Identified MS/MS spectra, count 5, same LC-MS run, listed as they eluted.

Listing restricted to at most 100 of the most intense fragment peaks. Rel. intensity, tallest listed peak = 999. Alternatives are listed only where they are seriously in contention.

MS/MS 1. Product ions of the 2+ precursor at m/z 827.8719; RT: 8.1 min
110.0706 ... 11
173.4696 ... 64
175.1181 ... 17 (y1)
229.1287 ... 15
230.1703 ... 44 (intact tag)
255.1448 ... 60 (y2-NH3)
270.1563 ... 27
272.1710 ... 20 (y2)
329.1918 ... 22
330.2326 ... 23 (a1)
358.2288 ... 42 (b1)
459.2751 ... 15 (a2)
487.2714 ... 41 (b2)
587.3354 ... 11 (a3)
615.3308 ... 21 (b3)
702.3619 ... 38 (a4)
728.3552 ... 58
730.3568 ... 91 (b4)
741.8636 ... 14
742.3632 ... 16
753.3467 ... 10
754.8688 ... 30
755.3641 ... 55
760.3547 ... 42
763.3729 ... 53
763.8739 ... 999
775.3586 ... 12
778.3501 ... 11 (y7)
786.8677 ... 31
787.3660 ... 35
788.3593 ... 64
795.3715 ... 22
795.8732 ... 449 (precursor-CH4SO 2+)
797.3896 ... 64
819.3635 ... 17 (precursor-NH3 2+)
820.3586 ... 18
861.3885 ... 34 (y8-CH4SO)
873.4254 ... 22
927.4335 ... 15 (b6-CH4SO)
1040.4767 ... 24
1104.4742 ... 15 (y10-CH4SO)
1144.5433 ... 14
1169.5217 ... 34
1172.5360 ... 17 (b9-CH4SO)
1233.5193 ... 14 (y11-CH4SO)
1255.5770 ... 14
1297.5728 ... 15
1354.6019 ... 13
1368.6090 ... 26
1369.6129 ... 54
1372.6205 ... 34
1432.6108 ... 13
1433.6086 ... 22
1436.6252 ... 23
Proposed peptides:
1) (+229.16)-QEQDM(+15.99)NTGSM(+15.99)PR	0.90

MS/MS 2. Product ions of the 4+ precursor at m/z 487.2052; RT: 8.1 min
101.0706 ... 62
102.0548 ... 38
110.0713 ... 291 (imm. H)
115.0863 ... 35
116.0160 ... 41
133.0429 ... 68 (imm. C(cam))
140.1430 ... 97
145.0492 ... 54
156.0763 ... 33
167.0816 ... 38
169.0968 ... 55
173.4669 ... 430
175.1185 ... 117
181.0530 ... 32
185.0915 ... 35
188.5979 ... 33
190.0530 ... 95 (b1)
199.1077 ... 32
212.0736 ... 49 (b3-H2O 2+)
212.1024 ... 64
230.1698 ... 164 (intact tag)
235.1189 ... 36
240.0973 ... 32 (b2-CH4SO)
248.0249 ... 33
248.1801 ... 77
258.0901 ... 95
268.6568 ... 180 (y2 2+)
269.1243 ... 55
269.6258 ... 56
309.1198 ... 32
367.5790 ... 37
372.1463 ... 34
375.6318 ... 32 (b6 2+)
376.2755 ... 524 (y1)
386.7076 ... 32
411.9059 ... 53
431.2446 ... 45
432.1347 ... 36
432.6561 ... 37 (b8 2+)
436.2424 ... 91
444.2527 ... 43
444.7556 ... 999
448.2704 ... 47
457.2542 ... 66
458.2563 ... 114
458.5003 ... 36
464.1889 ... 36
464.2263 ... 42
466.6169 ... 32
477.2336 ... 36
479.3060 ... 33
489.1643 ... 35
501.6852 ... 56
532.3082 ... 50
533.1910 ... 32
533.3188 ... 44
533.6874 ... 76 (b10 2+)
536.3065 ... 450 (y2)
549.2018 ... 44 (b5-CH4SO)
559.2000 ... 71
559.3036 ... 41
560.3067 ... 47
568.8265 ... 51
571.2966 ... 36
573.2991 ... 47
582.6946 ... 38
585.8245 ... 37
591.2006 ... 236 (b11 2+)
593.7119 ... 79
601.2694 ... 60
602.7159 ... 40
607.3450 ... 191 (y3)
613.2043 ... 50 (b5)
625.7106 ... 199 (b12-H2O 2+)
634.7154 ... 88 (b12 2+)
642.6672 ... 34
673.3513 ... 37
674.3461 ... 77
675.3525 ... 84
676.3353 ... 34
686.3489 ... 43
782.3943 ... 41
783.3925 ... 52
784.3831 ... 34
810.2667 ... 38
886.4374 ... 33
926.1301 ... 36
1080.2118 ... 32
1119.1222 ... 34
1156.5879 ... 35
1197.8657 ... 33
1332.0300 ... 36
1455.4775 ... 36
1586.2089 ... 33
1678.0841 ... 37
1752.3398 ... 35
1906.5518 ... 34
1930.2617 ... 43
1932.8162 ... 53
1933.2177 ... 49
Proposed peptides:
1) (+42.01)-M(+15.99)NHGDHGGSDDSAAC(+57.02)K(+229.16)	0.99

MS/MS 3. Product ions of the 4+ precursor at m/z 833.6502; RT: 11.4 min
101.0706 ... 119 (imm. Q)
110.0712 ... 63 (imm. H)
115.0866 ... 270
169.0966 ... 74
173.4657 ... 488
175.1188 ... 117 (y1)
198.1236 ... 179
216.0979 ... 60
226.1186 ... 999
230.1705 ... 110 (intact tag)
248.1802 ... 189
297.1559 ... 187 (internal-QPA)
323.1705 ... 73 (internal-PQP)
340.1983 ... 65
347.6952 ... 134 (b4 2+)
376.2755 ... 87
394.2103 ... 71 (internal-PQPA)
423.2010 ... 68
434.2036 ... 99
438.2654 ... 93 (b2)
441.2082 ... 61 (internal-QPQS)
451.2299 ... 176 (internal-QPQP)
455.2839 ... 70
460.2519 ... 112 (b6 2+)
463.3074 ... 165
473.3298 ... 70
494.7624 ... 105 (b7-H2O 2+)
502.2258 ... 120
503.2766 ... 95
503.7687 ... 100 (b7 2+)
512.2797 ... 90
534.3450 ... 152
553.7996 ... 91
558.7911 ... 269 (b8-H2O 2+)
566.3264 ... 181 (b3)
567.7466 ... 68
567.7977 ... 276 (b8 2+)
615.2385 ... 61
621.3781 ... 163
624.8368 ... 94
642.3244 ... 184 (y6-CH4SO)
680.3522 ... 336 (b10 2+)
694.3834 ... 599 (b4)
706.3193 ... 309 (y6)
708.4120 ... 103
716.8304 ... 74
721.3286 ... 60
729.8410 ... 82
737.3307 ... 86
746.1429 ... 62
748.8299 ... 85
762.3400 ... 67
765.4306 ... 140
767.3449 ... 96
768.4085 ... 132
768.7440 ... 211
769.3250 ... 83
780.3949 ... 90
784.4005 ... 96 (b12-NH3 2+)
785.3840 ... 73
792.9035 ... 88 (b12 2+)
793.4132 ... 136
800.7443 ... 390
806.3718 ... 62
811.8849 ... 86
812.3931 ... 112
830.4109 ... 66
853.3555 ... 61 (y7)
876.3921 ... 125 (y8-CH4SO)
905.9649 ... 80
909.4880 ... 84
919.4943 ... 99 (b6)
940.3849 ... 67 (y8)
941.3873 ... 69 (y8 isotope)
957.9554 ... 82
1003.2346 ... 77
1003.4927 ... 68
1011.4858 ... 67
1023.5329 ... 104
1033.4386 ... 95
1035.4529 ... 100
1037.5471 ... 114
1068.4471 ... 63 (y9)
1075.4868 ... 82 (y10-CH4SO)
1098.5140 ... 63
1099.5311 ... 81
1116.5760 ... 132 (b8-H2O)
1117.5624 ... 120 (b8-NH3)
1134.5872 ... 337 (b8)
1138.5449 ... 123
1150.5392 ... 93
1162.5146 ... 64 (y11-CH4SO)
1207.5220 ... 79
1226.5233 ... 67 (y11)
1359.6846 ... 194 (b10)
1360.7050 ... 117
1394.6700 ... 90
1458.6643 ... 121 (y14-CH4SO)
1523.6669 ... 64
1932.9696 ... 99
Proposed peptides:
1) (+229.16)-AHQQPQSQPQPQPQPAQSAQSM(+15.99)PTM(+15.99)ADR	0.99

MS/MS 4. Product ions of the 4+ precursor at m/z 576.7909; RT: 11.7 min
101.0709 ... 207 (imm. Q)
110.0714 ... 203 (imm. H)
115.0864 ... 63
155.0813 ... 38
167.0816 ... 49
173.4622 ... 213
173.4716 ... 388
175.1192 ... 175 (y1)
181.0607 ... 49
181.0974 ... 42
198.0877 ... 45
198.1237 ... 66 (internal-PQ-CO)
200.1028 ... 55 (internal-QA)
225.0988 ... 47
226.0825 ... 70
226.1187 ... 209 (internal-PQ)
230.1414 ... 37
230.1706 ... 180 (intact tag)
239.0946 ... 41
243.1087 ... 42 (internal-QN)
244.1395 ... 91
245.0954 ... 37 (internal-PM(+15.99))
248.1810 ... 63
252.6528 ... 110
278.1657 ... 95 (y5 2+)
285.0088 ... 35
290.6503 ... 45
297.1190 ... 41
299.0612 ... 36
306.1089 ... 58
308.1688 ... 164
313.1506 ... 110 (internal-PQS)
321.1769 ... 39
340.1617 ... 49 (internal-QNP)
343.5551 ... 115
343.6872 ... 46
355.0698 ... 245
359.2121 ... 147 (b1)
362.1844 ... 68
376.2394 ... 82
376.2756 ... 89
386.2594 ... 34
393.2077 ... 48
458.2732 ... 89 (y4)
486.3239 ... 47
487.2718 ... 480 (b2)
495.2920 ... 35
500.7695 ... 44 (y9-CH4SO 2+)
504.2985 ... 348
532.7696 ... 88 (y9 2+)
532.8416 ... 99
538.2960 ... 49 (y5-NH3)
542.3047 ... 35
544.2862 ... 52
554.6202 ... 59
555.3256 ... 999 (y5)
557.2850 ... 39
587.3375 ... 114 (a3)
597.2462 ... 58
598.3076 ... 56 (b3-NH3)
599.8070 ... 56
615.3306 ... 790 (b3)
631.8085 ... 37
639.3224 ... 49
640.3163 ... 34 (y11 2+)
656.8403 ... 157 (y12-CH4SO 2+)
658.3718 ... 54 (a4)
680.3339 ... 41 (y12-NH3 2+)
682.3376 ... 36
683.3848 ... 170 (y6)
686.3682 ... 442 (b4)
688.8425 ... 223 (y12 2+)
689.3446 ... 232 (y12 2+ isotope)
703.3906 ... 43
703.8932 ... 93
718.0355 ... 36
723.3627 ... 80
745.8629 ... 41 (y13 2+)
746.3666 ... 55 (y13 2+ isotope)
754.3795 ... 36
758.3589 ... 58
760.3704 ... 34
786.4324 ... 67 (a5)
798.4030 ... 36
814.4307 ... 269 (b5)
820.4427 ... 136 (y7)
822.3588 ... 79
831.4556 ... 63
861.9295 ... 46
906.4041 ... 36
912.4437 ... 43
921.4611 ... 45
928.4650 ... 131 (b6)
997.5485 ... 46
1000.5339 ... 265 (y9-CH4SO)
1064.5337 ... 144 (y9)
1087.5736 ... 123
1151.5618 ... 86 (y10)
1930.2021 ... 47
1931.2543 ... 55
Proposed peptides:
1) (+229.16)-EQQAQNPQSPM(+15.99)HQPPSVR	0.99

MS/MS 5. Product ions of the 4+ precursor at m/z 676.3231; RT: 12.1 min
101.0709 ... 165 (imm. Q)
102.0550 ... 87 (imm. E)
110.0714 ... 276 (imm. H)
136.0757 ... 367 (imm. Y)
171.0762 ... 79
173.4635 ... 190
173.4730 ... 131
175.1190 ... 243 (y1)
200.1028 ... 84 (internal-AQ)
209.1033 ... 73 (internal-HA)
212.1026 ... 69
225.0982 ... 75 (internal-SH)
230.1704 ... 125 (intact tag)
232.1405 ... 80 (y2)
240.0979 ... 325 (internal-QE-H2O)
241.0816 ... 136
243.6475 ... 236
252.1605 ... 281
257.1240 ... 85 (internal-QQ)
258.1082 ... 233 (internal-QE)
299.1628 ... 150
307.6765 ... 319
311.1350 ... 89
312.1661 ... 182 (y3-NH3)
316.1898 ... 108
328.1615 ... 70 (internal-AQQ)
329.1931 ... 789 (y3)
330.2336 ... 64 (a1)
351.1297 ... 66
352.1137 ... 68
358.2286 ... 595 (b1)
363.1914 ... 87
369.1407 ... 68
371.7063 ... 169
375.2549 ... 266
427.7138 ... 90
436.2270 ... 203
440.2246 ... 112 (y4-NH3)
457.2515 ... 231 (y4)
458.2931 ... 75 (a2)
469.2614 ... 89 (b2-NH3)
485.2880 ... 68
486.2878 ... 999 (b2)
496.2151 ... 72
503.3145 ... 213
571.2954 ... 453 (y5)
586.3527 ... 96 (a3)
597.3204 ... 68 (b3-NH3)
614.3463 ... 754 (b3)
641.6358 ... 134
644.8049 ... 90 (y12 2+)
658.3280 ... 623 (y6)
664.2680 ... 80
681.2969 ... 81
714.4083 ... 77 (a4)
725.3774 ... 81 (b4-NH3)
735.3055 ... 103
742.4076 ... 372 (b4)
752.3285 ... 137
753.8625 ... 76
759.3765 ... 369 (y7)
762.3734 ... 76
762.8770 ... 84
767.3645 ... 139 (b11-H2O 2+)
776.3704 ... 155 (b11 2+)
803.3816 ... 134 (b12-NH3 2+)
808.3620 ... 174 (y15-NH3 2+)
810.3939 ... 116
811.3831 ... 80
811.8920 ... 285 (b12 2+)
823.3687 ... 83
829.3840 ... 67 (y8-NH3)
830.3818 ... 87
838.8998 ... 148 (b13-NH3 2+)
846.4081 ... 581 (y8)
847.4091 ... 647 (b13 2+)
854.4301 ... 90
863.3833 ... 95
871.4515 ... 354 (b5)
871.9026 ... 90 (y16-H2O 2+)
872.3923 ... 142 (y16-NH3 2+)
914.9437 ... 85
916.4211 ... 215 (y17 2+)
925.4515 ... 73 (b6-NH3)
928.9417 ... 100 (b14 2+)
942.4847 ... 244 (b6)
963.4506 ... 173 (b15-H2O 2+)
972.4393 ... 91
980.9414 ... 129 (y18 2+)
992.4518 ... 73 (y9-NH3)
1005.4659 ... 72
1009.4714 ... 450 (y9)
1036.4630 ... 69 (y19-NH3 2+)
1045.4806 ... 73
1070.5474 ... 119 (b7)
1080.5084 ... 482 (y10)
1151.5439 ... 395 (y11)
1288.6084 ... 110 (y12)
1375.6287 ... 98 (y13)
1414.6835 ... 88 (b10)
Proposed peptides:
1) (+229.16)-QQQQEAQQESHAAYSTSNQPGR	0.99

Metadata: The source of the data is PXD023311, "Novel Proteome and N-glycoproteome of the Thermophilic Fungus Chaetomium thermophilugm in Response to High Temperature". Organism: Thermochaetoides thermophila. Recorded for this sample: strain: CGMCC 3.17990; material: mycelium; medium: CCM medium; time: 3 days growth; temperature: 30, 50 and 55 °C mixed in one TMT set; fraction: 1. The peptides come from proteins digested with trypsin. The instrument in this experiment was Q Exactive Plus; ions were fragmented by HCD.